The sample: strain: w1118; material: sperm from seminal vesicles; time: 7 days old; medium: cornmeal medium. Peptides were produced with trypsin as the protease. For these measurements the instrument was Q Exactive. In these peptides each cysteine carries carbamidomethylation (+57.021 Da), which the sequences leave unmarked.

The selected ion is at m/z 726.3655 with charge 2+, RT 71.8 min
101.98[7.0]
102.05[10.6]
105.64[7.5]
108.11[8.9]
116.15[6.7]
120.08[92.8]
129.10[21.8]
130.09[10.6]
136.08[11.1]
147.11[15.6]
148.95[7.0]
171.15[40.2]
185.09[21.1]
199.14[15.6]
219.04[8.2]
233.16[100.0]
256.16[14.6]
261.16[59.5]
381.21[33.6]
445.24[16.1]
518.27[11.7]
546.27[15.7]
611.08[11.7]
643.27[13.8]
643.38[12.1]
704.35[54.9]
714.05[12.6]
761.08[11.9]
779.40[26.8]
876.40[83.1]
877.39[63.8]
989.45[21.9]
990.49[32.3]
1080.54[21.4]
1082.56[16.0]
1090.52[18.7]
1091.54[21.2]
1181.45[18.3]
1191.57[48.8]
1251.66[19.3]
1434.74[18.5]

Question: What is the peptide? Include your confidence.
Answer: IFTTIGDWHFSK (90%)

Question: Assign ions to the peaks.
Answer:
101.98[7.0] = none
102.05[10.6] = none
105.64[7.5] = none
108.11[8.9] = none
116.15[6.7] = none
120.08[92.8] = immonium F
129.10[21.8] = y1-H2O
130.09[10.6] = y1-NH3
136.08[11.1] = none
147.11[15.6] = y1
148.95[7.0] = none
171.15[40.2] = none
185.09[21.1] = none
199.14[15.6] = none
219.04[8.2] = none
233.16[100.0] = a2
256.16[14.6] = none
261.16[59.5] = b2
381.21[33.6] = y3
445.24[16.1] = b4-H2O
518.27[11.7] = y4
546.27[15.7] = none
611.08[11.7] = none
643.27[13.8] = none
643.38[12.1] = none
704.35[54.9] = y5
714.05[12.6] = none
761.08[11.9] = none
779.40[26.8] = none
876.40[83.1] = y7
877.39[63.8] = none
989.45[21.9] = none
990.49[32.3] = none
1080.54[21.4] = none
1082.56[16.0] = none
1090.52[18.7] = y9
1091.54[21.2] = none
1181.45[18.3] = none
1191.57[48.8] = y10
1251.66[19.3] = none
1434.74[18.5] = none

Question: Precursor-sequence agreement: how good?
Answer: The theoretical m/z is 726.3695, which gives an error of -5.5 ppm.

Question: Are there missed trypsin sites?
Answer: None were missed.

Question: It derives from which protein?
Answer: Dynein, axonemal, heavy chain 3, isoform D (Dnah3, Q9VZ77), residues 2439 to 2450.